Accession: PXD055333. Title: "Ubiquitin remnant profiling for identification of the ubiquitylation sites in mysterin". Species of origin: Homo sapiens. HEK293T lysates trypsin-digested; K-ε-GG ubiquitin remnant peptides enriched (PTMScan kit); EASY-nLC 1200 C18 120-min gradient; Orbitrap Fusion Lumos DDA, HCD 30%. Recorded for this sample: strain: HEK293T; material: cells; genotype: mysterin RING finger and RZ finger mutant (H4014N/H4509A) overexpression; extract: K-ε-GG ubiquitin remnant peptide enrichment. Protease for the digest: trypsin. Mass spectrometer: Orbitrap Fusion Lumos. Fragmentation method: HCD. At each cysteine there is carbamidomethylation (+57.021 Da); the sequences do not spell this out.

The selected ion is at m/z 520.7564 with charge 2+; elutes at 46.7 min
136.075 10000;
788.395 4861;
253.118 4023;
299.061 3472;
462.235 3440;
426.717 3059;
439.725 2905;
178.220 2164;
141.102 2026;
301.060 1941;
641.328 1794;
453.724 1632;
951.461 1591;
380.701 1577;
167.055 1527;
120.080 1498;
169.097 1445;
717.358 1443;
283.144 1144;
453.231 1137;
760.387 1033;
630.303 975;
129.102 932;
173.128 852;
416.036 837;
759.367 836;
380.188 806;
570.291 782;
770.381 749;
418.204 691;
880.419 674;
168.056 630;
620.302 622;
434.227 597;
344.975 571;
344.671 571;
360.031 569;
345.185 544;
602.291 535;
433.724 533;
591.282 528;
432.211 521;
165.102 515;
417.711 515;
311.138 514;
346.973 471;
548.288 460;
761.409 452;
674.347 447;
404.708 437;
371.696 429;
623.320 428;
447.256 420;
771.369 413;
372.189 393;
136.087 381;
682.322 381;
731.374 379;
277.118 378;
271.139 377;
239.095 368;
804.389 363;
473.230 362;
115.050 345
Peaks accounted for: y2 +YA = 253.118, y5 +K(gg)EF = 771.369, b2 +AP = 169.097, b5 +TK(gg)E = 641.328, b6 +F = 788.395, b7 +Y = 951.461, b5-H2O = 623.320, b6-H2O = 770.381, a2 = 141.102, int PTK(gg)E = 570.291, int TK(gg)EF = 620.302, int K(gg)EFY = 682.322, int PTK(gg)EF = 717.358, int PTK(gg)EFY = 880.419, Imm-F = 120.080, Imm-Y = 136.075
Leading candidate: APTK(gg)EFYA (moderate, 65%)